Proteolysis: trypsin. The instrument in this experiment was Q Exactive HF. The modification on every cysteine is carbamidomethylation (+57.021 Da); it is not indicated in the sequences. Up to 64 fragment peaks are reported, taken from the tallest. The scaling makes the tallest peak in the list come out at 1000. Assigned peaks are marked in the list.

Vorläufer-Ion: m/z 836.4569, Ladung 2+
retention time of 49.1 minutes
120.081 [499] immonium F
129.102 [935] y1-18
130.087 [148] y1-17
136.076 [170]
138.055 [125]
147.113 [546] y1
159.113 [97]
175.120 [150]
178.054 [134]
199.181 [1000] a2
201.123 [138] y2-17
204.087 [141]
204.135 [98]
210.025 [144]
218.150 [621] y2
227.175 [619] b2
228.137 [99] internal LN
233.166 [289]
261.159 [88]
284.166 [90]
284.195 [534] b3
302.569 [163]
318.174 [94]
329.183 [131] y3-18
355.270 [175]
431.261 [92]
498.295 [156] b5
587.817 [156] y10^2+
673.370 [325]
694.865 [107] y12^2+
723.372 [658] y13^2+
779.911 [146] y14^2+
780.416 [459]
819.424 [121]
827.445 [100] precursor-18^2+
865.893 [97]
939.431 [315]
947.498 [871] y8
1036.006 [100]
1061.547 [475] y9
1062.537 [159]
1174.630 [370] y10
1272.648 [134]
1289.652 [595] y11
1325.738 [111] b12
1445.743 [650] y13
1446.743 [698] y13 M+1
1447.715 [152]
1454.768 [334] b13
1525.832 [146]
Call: IIGVDLNPARFEEAK
Confidence in the match: confident
Molecular formula: C75H122N20O23
Mass error: +0.0 ppm
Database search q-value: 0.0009
Observed mass: 1670.899 Da
Residues whose order the peaks leave open: P8-E12